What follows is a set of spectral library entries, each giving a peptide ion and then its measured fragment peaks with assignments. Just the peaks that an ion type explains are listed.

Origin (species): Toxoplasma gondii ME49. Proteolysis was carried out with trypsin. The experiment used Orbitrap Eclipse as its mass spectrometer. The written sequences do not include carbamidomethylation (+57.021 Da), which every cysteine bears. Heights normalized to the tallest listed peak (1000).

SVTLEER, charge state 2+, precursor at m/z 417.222
74.060 | 29 imm. T / 84.044 | 17 imm. E-H2O / 86.096 | 53 imm. L/I / 112.087 | 10 imm. R-NH3
158.092 | 43 y1-NH3 / 159.113 | 1000 a2 / 175.119 | 165 y1 / 187.108 | 166 b2
187.144 | 132 internal TL-CO / 197.128 | 14 internal TL-H2O / 215.139 | 57 internal TL / 241.083 | 11 internal EE-H2O
243.134 | 13 internal LE / 259.093 | 13 internal EE / 270.145 | 19 b3-H2O / 287.135 | 32 y2-NH3
288.156 | 21 b3 / 304.162 | 206 y2 / 344.182 | 15 internal TLE / 364.701 | 14 y6-H2O++
408.217 | 23 precursor-H2O++ / 415.192 | 29 y3-H2O / 433.204 | 200 y3 / 529.262 | 11 y4-NH3
546.288 | 183 y4 / 629.324 | 29 y5-H2O / 630.309 | 23 y5-NH3 / 647.335 | 957 y5
Confidence: 99%

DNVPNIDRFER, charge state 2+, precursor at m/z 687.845
175.118 | 290 y1 / 230.077 | 531 b2 / 515.259 | 215 y8-NH3++ / 523.772 | 441 y8++
607.330 | 111 y4 / 630.328 | 1000 y10++ / 679.332 | 183 precursor-NH3++ / 932.462 | 93 y7-NH3
1029.510 | 576 y8-NH3 / 1046.531 | 194 y8 / 1200.564 | 198 b10
Confidence: 98%

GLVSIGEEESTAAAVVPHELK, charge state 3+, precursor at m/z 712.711
110.071 | 93 imm. H / 129.102 | 111 y1-H2O / 143.117 | 282 a2 / 171.112 | 309 b2
270.181 | 148 b3 / 339.203 | 224 b4-H2O / 357.214 | 128 b4 / 526.302 | 88 y4
623.352 | 1000 y5 / 722.421 | 349 y6 / 821.489 | 254 y7 / 833.913 | 81 y16++
834.420 | 118 y16++ 13C / 892.525 | 320 y8 / 963.563 | 417 y9 / 1034.602 | 211 y10
1135.650 | 130 y11 / 1222.675 | 155 y12
Confidence: 99%